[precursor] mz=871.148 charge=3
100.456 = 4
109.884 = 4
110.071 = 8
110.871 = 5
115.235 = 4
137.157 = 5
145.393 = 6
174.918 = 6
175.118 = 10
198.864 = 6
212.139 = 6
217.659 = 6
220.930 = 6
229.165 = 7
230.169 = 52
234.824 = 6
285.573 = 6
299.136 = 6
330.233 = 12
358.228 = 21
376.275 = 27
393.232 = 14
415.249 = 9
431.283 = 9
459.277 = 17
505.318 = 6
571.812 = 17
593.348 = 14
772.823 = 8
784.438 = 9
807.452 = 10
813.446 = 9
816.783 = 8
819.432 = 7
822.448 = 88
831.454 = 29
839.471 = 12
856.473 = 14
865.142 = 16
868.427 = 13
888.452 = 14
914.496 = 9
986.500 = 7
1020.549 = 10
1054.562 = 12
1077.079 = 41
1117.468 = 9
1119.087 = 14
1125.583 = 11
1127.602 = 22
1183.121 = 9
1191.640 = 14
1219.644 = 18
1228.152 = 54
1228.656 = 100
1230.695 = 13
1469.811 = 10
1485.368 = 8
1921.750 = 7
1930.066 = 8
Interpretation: [TMT6plex]-QTPVEMARPAAPLLNSSNEK[TMT6plex] [90%]
Chemical formula: C107[13C]8H193N29[15N]2O35S
Explained intensity: 35%
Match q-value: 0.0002
Protein's organism: Felis catus
Assignments: cleaved tag = 230.169, a1 = 330.233, b1 = 358.228, y1 = 376.275, a2 = 431.283, b2 = 459.277, y2 = 505.318, b8(2+) = 571.812, b5 = 784.438, precursor-H2O(3+) = 865.142, y15(2+) = 914.496, y7 = 1020.549, y18(2+) = 1077.079, y19-NH3(2+) = 1119.087, b8-NH3 = 1125.583, y19(2+) = 1127.602, y9 = 1230.695, y12 = 1469.811

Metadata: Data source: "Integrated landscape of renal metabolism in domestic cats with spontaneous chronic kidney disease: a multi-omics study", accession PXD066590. The sample was obtained from Felis catus. Sample details: material: kidney cortex. Enzyme used for proteolysis: trypsin. Note that the instrument was Orbitrap Fusion Lumos.